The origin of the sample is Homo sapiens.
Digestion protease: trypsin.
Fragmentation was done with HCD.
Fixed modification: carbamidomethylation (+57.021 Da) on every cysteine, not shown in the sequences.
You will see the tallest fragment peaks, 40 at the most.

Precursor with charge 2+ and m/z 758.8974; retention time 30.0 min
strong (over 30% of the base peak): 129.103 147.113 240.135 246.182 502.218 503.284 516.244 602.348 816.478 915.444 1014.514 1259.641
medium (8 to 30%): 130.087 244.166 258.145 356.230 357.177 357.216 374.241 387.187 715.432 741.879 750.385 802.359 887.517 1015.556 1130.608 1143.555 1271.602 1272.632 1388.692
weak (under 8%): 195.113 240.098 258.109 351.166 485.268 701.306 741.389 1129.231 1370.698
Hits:
* KEEDQATLVEQVK | very high, 99%
Chemical formula: C64H109N17O25
Calculated monoisotopic mass: 1515.7781 Da
Matched intensity: 86%
Bonds covered: 12 of 12
From protein: Serine/Arginine-related protein 53 (RSRC1, Q96IZ7)
Taxon: Homo sapiens
Explained peaks:
mz,ion
129.103,y1-H2O
130.087,y1-NH3
147.113,y1
240.098,internal-EQ-H2O
240.135,b2-H2O
246.182,y2
258.109,internal-EQ
258.145,b2
351.166,b6++
356.230,y3-H2O
357.177,internal-VEQ
357.216,y3-NH3
374.241,y3
387.187,b3
485.268,y4-H2O
502.218,b4
503.284,y4
602.348,y5
701.306,b6
715.432,y6
750.385,precursor-NH3++
802.359,b7
816.478,y7
887.517,y8
915.444,b8
1014.514,b9
1130.608,y10
1143.555,b10
1259.641,y11
1271.602,b11
1370.698,b12
1388.692,y12